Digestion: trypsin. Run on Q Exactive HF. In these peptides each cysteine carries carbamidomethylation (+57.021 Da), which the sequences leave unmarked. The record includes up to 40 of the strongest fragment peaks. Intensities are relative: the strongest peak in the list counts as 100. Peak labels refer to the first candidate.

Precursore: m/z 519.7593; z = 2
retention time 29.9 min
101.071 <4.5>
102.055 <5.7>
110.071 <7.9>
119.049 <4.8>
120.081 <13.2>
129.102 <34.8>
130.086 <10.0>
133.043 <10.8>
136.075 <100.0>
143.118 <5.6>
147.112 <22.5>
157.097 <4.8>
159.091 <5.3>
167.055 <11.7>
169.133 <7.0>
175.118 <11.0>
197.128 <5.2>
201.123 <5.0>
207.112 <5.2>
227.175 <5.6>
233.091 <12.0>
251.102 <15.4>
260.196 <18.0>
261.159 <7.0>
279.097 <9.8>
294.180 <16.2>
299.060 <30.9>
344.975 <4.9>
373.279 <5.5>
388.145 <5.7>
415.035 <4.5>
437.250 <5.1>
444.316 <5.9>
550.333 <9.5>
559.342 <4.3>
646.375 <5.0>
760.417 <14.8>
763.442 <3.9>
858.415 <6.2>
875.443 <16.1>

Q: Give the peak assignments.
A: 147.11 = y1; 260.20 = y2; 373.28 = y3; 444.32 = y4; 559.34 = y5; 646.38 = y6; 760.42 = y7; 875.44 = y8; 279.10 = b2; 129.10 = y1-H2O; 130.09 = y1-NH3; 858.42 = y8-NH3; 251.10 = a2; 227.18 = int LL; 388.15 = int NSDA; 136.08 = imm Y

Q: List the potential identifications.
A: YDNSDALLK - 99%